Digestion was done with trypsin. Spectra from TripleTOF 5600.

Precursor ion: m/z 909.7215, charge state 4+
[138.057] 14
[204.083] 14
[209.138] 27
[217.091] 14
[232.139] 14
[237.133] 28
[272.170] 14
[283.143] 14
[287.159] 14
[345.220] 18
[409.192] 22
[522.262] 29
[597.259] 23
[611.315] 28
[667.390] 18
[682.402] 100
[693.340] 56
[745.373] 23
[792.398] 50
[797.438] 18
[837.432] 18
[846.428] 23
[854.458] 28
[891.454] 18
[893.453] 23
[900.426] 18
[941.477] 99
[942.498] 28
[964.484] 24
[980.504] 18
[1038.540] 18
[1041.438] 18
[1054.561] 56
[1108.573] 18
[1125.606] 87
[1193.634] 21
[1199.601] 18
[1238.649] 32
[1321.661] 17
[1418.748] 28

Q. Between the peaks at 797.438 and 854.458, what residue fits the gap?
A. That is a gap of 57.020, so it matches glycine (G) (residue mass 57.021).

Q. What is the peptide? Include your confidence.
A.
#1 HVGDLGNVTAGKDGVATVYIEDSVIALSGDHSIIGR (99%)

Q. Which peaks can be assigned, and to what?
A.
ion	m/z
a_2	209.138
y_2	232.139
b_2	237.133
y_3	345.220
b_5	522.262
y_6	682.402
b_7	693.340
b_8	792.398
y_7	797.438
y_8-NH3	837.432
b_18++	846.428
y_8	854.458
y_26+++	891.454
b_9	893.453
y_9	941.477
b_10	964.484
y_10	1054.561
y_21++	1108.573
y_11	1125.606
b_24++	1199.601
b_14	1321.661

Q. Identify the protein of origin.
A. Superoxide dismutase [Cu-Zn] (SOD1, P04178), residues 80 to 115 (shared; other genes: 1).

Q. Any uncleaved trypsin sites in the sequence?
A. 1 found, after K12.